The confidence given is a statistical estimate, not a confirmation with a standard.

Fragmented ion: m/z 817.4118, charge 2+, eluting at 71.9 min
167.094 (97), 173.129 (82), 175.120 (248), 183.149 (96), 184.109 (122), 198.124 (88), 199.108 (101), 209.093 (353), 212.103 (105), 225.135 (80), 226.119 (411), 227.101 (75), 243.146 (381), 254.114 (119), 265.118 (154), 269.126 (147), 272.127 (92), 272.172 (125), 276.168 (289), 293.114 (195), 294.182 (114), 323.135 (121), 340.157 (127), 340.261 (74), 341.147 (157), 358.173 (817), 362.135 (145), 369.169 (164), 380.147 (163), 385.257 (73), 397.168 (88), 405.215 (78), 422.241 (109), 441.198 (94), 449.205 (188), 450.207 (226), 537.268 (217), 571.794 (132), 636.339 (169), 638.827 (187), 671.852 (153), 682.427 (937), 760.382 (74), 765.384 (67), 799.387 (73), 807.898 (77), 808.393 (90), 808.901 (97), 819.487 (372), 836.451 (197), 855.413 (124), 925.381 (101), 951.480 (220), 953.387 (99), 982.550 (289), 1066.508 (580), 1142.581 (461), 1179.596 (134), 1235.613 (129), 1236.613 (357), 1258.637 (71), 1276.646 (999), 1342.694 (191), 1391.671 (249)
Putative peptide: NKDPLN(deam)DTVVDQFK [99%]
Molecular formula: C71H112N18O26 | Theoretical neutral mass: 1632.7995 Da | Precursor error: +5.8 ppm | Matched intensity: 44% | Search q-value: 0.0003 | Measured neutral mass: 1632.809 Da | Stretches of unproven order: F13-K14
Fragment matches: 294.18 [y2], 422.24 [y3], 537.27 [y4], 636.34 [y5], 836.45 [y7], 951.48 [y8], 1066.51 [y9], 1179.60 [y10], 1276.65 [y11], 638.83 [y11++], 1391.67 [y12], 760.38 [y13++], 243.15 [b2], 358.17 [b3], 450.21 [b8++], 405.22 [y3-NH3], 1258.64 [y11-H2O], 225.14 [b2-H2O], 226.12 [b2-NH3], 341.15 [b3-NH3], 808.90 [precursor-NH3++], 441.20 [int. DPLN(deam)]

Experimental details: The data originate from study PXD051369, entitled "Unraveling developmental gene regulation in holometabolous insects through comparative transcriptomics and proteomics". The specimen is from Bombyx mori. Experimental condition: material: whole animal; time: pupa, day 3 post-pupation; stage: pupa. Proteins were proteolysed with trypsin. Instrument: Orbitrap Exploris 480, HCD.